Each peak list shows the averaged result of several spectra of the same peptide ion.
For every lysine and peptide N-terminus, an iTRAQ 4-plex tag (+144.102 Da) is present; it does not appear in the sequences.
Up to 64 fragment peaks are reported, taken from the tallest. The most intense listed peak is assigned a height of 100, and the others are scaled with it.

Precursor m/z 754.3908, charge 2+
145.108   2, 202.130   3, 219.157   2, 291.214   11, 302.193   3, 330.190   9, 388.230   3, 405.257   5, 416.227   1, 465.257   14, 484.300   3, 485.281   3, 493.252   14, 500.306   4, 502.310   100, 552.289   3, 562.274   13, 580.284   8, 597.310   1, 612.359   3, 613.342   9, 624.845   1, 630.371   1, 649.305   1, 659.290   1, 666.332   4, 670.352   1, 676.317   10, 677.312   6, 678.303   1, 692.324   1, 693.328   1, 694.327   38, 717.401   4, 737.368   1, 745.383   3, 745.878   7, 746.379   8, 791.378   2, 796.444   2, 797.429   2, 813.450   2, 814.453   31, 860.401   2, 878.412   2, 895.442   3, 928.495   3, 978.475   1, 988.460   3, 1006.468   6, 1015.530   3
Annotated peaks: y(3) (502.310), b(5) (694.327), y(6) (814.453), b(3) (493.252), a(3) (465.257), b(4)-H2O (562.274), y(1) (291.214), b(5)-H2O (676.317), y(4)-NH3 (613.342), b(2) (330.190), parent-NH3 2+ isotope (746.379), b(4) (580.284), parent-NH3 2+ (745.878), b(8) (1006.468), b(5)-H2O isotope (677.312), y(2) (405.257), a(5) (666.332), y(5) (717.401), y(8) (1015.530), a(2) (302.193), y(4)-H2O (612.359), y(7) (928.495), y(2)-NH3 (388.230), y(3)-NH3 (485.281), parent-H2O 2+ (745.383), b(8)-H2O (988.460), y(3)-H2O (484.300), a(4) (552.289), b(1) (202.130), b(6) (791.378), y(6)-NH3 (797.429), y(6)-H2O (796.444), b(7)-H2O (860.401), b(7) (878.412), tag ion (145.108), y(4) (630.371), a(8) (978.475)
Rank 1: GQYSNPSQPNK
Conf.: 0.99
Formula: C59[13C]6H102N18[15N]2O21
Explained intensity: 94%
Stretches of unproven order: none

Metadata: Sample from Plasmodium falciparum. Fragmentation was done with HCD.